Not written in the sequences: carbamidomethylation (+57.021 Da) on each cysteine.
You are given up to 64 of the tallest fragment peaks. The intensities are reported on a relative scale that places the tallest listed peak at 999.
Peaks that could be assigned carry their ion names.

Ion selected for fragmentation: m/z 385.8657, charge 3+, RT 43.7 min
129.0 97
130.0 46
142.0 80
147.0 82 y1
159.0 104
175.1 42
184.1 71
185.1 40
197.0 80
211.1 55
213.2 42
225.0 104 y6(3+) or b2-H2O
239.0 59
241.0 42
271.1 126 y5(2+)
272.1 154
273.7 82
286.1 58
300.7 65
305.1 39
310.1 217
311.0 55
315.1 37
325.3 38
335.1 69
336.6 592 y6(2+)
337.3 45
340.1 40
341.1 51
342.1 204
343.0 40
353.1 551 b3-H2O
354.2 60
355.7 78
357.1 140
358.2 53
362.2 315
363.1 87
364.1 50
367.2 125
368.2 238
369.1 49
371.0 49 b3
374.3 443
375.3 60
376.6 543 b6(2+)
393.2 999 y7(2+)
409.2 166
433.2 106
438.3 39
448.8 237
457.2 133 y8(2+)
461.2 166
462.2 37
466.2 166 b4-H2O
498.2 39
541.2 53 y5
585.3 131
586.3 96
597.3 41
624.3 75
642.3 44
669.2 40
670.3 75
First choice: EIQLMHEAGK, confident, 99%
Explained intensity: 41%; Backbone bonds with an ion: 6 of 9; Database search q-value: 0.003; From protein: Methionine aminopeptidase (map, A0A7V9Z8L2); Position in protein: 9-18; Taxon: Thermaerobacillus caldiproteolyticus; Stretches of unproven order: E1-I2, E7-G9

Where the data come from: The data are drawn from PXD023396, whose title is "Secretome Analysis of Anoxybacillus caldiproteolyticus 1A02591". The sample comes from Thermaerobacillus caldiproteolyticus. The sample: strain: 1A02591; material: culture supernatant (secretome); medium: casein medium (0.3% casein, 0.2% yeast extract, artificial seawater, pH 7.5); time: 12 h growth at 55°C; extract: TCA/acetone precipitated proteins, trypsin digest; genome: JAEILW000000000. The digesting enzyme was trypsin. The spectra come from LTQ Orbitrap Elite, and fragmentation was by CID. Fragment masses are of low resolution, good to about 0.5 m/z.